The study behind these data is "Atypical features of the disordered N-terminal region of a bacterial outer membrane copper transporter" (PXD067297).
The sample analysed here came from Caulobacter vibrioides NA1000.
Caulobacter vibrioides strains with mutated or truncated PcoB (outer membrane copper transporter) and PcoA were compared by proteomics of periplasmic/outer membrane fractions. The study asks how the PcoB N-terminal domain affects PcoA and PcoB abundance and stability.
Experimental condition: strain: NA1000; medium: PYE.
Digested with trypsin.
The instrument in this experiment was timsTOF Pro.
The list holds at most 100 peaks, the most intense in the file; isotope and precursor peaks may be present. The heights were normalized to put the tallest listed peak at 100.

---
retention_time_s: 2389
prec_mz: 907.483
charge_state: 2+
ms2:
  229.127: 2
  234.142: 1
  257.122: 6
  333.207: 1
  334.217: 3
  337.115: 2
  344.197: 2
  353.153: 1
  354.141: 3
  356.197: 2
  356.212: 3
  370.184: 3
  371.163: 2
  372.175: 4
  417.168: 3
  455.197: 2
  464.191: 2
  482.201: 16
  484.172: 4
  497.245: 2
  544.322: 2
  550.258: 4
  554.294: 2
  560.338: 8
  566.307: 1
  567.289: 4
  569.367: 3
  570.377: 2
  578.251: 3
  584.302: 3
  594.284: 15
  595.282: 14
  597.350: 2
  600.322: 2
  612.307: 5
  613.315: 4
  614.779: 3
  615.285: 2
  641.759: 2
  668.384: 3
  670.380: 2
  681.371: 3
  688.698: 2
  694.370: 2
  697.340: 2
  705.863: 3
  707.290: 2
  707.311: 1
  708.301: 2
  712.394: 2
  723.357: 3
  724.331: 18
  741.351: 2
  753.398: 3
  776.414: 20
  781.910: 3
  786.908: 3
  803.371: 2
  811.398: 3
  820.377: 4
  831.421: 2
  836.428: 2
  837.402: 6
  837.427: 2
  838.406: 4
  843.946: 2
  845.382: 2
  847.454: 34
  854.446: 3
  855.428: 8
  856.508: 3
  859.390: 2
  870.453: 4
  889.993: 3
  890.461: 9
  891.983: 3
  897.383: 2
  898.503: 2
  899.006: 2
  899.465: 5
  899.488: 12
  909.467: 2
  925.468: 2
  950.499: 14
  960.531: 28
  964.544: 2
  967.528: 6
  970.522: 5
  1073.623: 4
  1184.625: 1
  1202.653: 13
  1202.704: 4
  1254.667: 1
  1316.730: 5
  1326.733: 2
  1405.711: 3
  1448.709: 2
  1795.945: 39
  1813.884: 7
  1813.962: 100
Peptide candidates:
#1 QQNQIELIASENIVSK [0.99]
Molecular formula: C77H132N22O28
Calculated monoisotopic mass: 1812.9581 Da
Explained intensity: 53%
From protein: Serine hydroxymethyltransferase (glyA, Q9A8J6)
Species: Caulobacter vibrioides
Measured neutral mass: 1812.951 Da
Order taken from the database: Q4-I5, S10-E11, N12-I13, S15-K16
Peak identities: 229.127: a2, 234.142: y2, 257.122: b2, 333.207: y3, 353.153: b3-18, 354.141: b3-17, 371.163: b3, 482.201: b4-17, 560.338: y5, 612.307: b5, 613.315: b5 M+1, 724.331: b6-17, 741.351: b6, 776.414: y7, 836.428: b7-18, 837.402: b7-17, 837.427: b7-18 M+1, 838.406: b7-17 M+1, 847.454: y8, 854.446: b7, 950.499: b8-17, 960.531: y9, 967.528: b8, 1073.623: y10, 1184.625: y11-18, 1202.653: y11, 1813.962: precursor